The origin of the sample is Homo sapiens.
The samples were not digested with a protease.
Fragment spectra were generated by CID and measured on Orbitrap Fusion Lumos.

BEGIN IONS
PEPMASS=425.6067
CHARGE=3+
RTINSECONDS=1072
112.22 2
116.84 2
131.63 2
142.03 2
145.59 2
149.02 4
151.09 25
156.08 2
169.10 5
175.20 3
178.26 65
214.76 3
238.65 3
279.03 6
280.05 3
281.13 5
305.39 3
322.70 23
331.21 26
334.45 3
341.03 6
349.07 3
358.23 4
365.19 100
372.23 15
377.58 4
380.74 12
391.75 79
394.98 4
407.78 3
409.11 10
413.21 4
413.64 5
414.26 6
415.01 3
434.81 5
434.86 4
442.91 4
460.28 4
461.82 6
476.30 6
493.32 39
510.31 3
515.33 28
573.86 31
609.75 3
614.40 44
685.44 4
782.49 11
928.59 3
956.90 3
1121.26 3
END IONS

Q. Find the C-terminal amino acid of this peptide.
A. Glutamine (Q)

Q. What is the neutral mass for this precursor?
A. By the relation M = (m/z − 1.00728) × 3, M is 1273.798 Da.

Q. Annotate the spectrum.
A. 515.33 y4, 614.40 y5, 685.44 y6, 782.49 y7, 391.75 y7++, 460.28 y8++, 573.86 y10++, 493.32 b4, 331.21 b6++, 380.74 b7++, 476.30 b4-NH3, 238.65 b4-NH3++, 322.70 b6-NH3++, 372.23 b7-NH3++, 169.10 PA internal

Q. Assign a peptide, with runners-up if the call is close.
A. KKVHPAVVIRQ, very high, 99%

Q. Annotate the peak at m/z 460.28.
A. m/z 460.28 is y8++: the last 8 residues (HPAVVIRQ), charge 2+.